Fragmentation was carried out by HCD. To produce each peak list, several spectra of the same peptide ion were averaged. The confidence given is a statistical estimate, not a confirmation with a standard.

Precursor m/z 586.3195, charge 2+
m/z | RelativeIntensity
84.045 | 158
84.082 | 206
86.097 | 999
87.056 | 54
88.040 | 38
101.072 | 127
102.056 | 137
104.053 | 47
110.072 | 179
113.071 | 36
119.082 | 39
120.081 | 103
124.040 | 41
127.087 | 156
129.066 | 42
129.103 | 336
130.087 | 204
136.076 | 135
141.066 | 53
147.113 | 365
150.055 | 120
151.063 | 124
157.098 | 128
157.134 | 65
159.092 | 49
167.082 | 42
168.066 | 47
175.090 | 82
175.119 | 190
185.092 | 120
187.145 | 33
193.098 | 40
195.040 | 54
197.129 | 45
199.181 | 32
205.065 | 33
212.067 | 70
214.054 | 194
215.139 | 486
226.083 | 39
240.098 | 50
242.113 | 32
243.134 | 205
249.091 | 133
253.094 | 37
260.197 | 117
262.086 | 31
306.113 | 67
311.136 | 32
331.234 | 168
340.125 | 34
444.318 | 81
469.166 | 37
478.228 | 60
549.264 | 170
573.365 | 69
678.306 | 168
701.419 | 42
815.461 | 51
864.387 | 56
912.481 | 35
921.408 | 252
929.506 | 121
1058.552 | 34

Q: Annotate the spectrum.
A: y1 147.113; y2 260.197; y3 331.234; y4 444.318; y5 573.365; y6 701.419; y7 815.461; y8 929.506; y9 1058.552; b2 243.134; y1-H2O 129.103; y1-NH3 130.087; y8-NH3 912.481; a2 215.139; immonium E-H2O 84.045; immonium K-NH3 84.082; immonium L/I 86.097; immonium N 87.056; immonium Q 101.072; immonium E 102.056

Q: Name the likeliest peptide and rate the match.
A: LENNQEIALK
P(correct): 0.99

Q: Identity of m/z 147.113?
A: The peak at m/z 147.113 is y1: the last residue (K), charge 1+.

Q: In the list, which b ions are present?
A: b2.